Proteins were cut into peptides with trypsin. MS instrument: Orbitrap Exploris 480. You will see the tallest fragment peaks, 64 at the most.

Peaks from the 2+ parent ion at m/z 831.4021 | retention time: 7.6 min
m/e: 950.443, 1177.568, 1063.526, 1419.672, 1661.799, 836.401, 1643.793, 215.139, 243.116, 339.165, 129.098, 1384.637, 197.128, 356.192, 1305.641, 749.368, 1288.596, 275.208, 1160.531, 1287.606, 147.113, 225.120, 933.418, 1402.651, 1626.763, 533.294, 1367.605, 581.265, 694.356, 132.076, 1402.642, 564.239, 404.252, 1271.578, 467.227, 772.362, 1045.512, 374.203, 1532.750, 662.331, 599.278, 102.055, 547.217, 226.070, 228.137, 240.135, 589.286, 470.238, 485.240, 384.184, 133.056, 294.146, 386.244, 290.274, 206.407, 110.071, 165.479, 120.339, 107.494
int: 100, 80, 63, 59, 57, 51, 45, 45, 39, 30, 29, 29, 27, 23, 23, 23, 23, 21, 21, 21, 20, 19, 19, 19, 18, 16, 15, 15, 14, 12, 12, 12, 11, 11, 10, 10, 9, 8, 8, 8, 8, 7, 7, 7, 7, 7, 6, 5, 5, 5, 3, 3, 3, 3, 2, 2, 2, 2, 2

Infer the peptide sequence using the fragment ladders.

The neutral mass of the precursor (m/z 831.4021, 2+) is 1660.790 Da.

We read the y series from the C-terminus, starting from water plus a proton (19.018):
y1 147.113: +128.095 = K
y2 275.208: +128.095 = K
y3 404.252: +129.044 = E
y4 533.294: +129.042 = E
y5 662.331: +129.037 = E
y6 749.368: +87.037 = S
y7 836.401: +87.033 = S
y8 950.443: +114.042 = N
y9 1063.526: +113.083 = L/I
y10 1177.568: +114.042 = N
y11 1305.641: +128.073 = Q
y12 1419.672: +114.031 = N
y13 1532.750: +113.078 = L/I
MH+ exceeds the last y ion by 129.05, corresponding to E

b ladder from the N-terminus, baseline proton = 1.007:
b? 485.240: +484.233 = an unassigned stretch
b? 599.278: +114.038 = N

Peptide: ELNQNLNSSEEEKK | calculated mass: 1660.790 Da. The ladders do not distinguish L from I.

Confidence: almost certain
Interpreted peaks: 102.055 = a1, 147.113 = y1, 215.139 = a2, 225.120 = b2-H2O, 275.208 = y2, 339.165 = b3-H2O, 356.192 = internal LNQ, 386.244 = y3-H2O, 404.252 = y3, 467.227 = b4-H2O, 470.238 = internal LNQN, 485.240 = b4, 533.294 = y4, 581.265 = b5-H2O, 589.286 = y10^2+, 599.278 = b5, 662.331 = y5, 694.356 = b6-H2O, 749.368 = y6, 836.401 = y7, 933.418 = y8-NH3, 950.443 = y8, 1045.512 = y9-H2O, 1063.526 = y9, 1177.568 = y10, 1287.606 = y11-H2O, 1288.596 = y11-NH3, 1305.641 = y11, 1402.642 = y12-NH3, 1419.672 = y12, 1532.750 = y13, 1661.799 = parent